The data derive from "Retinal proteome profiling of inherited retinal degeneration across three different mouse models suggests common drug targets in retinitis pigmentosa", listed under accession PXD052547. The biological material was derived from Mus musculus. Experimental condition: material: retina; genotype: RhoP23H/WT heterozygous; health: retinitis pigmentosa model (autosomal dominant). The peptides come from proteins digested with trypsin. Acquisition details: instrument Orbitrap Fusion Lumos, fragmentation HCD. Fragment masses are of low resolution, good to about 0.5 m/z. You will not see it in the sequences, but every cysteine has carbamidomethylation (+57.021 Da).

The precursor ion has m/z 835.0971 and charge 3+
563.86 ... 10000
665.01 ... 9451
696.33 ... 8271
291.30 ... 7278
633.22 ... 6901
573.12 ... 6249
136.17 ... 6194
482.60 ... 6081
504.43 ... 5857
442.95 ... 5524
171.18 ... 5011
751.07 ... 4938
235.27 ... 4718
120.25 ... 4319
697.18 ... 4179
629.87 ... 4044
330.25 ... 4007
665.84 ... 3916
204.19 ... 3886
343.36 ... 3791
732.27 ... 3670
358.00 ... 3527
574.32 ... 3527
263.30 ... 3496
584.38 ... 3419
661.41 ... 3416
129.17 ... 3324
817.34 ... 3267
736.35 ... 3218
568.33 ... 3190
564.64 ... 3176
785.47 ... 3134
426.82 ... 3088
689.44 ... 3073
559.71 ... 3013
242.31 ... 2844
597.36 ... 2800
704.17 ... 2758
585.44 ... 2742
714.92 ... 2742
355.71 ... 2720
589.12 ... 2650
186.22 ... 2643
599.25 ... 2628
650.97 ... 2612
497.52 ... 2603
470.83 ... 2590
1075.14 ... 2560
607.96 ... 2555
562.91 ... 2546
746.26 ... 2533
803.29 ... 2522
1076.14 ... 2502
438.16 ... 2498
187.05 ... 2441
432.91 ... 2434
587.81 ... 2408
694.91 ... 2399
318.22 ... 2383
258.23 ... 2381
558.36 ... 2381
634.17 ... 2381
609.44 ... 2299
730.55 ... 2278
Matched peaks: y2 +GK = 204.19, y3 +S = 291.30, y5 +NV = 504.43, y6 +E = 633.22, y7 +L = 746.26, y11++ = 587.81, b5 = 497.52, b6 +A = 568.33, b7 +Q = 696.33, b13++ = 665.01, y1-H2O = 129.17, y2-H2O = 186.22, Y immonium = 136.17, y6 iso1 = 634.17, b7 iso1 = 697.18
Hits:
1) SPQLAAQPSTYLAVAEELENVSGK with an M+1 precursor (85%)
2) none of these (15%)
PTMs: none
Chemical formula: C109H176N28O39
Protein match: Retinol dehydrogenase 13 (Rdh13, Q8CEE7)
Protein positions: 263-286
Species: Mus musculus
Observed mass: 2502.269 Da (M+1 peak)
Order not fixed by the main ion series: S1-A5, P8-A13, V14-E17, N20-V21, G23-K24